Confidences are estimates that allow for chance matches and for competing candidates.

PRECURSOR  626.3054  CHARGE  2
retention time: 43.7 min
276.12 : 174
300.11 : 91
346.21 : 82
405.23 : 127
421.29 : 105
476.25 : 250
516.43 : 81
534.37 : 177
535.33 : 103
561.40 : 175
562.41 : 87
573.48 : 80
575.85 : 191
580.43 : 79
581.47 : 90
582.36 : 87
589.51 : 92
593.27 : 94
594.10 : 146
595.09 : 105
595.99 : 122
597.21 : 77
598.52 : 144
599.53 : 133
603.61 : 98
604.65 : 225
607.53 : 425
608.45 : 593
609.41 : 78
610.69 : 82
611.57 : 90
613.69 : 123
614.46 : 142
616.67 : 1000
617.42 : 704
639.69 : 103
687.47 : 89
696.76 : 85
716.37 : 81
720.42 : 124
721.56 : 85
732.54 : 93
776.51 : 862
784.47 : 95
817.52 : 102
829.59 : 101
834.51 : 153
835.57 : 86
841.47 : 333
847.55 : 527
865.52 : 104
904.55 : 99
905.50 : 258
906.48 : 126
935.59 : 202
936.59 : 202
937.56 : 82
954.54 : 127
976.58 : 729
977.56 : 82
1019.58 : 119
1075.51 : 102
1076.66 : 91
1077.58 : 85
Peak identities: 516.43: y4+ | 776.51: y6+ | 847.55: y7+ | 976.58: y8+ | 575.85: y9++ | 276.12: b2+ | 405.23: b3+ | 476.25: b4+ | 573.48: b5+ | 865.52: b7+ | 617.42: precursor-H2O++ | 977.56: y8+ 13C
Best match: TC(+71.04)EAPYELVR (firm, 99%)
Chemical formula: C54H86N14O18S; Calculated mass: 1250.5965 Da; From protein: UDP-N-acetylglucosamine 1-carboxyvinyltransferase (murA, Q18CL1); Location: 86-95; Species: Clostridioides difficile; Precursor neutral mass: 1250.596 Da; Order not fixed by the main ion series: L8-R10

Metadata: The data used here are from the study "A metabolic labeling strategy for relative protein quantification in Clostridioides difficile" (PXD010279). Species sampled: Clostridioides difficile 630. The sample: strain: 630Δerm; material: cells; extract: cytosolic protein fraction; medium: brain heart infusion (BHI) complex medium; time: late exponential phase; internal standard: 15N-labelled cells grown on 15N-CDCM. The peptides come from proteins digested with trypsin. Which instrument and fragmentation? LTQ Orbitrap Velos and CID. MS2 resolution: low (0.5 m/z tolerance).